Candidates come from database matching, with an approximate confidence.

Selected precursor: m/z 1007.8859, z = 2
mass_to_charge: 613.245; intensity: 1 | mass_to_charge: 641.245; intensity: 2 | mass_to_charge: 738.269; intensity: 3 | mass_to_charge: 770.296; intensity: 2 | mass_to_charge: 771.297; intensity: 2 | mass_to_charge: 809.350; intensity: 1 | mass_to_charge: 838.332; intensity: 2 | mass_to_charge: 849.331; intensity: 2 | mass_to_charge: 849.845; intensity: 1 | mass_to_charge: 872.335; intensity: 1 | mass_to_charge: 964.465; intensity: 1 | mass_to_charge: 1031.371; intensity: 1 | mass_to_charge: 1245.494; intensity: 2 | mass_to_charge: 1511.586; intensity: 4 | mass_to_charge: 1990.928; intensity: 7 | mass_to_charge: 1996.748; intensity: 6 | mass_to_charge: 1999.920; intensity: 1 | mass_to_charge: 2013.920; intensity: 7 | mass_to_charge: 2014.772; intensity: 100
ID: GN[-17.0265]YWHETC[+57.0215]FVC[+57.0215]ENC[+57.0215]R (confidence 0.40)
Ion assignments: y5+ = 738.269 | y9+ = 1245.494 | y11+ = 1511.586 | y12++ = 849.331 | b5+ = 641.245 | b6+ = 770.296 | b8+ = 1031.371 | prec+ = 2014.772

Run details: Organism: Homo sapiens. Protein cleavage by trypsin. Instrument = timsTOF Pro. The software merged each recognised isotope cluster into one peak at charge 1.